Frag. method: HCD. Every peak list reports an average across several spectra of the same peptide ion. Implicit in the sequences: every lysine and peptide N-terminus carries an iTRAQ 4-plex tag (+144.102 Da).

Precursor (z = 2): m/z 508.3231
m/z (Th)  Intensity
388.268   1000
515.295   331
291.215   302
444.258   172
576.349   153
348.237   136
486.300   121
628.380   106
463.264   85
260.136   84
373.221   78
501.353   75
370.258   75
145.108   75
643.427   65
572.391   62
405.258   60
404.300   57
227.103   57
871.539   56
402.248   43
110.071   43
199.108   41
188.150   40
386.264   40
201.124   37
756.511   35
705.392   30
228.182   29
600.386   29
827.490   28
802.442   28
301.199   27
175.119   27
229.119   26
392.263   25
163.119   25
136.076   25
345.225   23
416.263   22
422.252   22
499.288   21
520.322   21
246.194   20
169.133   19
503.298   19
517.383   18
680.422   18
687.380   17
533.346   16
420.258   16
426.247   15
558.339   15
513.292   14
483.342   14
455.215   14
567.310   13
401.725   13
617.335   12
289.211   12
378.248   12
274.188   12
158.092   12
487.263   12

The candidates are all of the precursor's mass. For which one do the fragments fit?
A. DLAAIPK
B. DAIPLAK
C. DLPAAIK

Option A, DLAAIPK.

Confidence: secure
Assigned peaks:
* 145.108 = tag ion
* 260.136 = b1
* 274.188 = y1-NH3
* 291.215 = y1
* 345.225 = a2
* 370.258 = y2-H2O
* 373.221 = b2
* 388.268 = y2
* 416.263 = a3
* 426.247 = b3-H2O
* 444.258 = b3
* 483.342 = y3-H2O
* 501.353 = y3
* 515.295 = b4
* 572.391 = y4
* 600.386 = a5
* 628.380 = b5
* 643.427 = y5
* 756.511 = y6